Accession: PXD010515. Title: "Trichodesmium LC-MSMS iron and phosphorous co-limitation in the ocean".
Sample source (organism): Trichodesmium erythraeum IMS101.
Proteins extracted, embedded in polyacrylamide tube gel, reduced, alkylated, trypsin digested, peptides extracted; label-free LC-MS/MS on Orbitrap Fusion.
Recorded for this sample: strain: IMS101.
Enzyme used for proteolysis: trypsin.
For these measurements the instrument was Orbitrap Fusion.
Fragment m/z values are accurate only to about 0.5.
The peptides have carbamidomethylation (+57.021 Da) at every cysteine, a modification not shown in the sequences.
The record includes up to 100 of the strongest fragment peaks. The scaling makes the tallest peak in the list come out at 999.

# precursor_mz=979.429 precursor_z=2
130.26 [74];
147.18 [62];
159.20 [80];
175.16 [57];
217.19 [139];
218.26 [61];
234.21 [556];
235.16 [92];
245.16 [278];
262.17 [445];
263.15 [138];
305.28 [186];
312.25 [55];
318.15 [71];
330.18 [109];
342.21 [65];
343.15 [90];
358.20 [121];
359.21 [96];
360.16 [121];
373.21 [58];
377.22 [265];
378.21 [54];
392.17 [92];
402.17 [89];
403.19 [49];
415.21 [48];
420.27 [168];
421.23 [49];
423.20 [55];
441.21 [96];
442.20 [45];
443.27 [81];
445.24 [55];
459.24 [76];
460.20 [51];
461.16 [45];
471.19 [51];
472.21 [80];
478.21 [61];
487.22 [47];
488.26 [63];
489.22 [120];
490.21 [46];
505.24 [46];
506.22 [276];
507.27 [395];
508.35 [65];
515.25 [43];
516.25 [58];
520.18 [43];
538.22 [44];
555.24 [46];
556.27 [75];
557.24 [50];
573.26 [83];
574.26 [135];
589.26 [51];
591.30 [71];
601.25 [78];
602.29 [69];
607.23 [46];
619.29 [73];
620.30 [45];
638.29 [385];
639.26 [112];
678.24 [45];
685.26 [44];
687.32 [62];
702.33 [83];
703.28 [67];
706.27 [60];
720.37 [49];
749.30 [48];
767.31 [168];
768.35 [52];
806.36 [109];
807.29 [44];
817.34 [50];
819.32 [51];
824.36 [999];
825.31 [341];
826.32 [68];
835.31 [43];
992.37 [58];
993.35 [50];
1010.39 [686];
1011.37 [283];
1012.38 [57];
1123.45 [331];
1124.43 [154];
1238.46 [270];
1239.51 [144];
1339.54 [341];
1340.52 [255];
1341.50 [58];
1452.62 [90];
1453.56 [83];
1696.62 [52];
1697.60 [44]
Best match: NFDELTDLWGEMSDSAK
Probability: 0.99
Modified residues: none
Molecular formula: C84H124N20O32S
Calculated mass: 1956.8411 Da
Intensity explained: 70%
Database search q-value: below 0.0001
From protein: VWFA domain-containing protein (Tery_3508, Q10YS6)
Location: 165-181
Species: Trichodesmium erythraeum
Precursor neutral mass: 1956.843 Da
What each peak is:
  147.18 y1
  305.28 y3
  420.27 y4
  507.27 y5
  638.29 y6
  767.31 y7
  824.36 y8
  1010.39 y9
  1123.45 y10
  1238.46 y11
  1339.54 y12
  1452.62 y13
  262.17 b2
  377.22 b3
  506.22 b4
  619.29 b5
  720.37 b6
  835.31 b7
  402.17 y4-H2O
  749.30 y7-H2O
  806.36 y8-H2O
  992.37 y9-H2O
  245.16 b2-NH3
  360.16 b3-NH3
  488.26 b4-H2O
  601.25 b5-H2O
  702.33 b6-H2O
  817.34 b7-H2O
  234.21 a2
  478.21 a4
  591.30 a5
  489.22 b4-NH3 or y5-H2O
  159.20 Imm-W
  378.21 b3 isotope
  421.23 y4 isotope
  508.35 y5 isotope
  639.26 y6 isotope
  768.35 y7 isotope
  825.31 y8 isotope
  1011.37 y9 isotope
  1124.43 y10 isotope
  1239.51 y11 isotope
  1340.52 y12 isotope
  1453.56 y13 isotope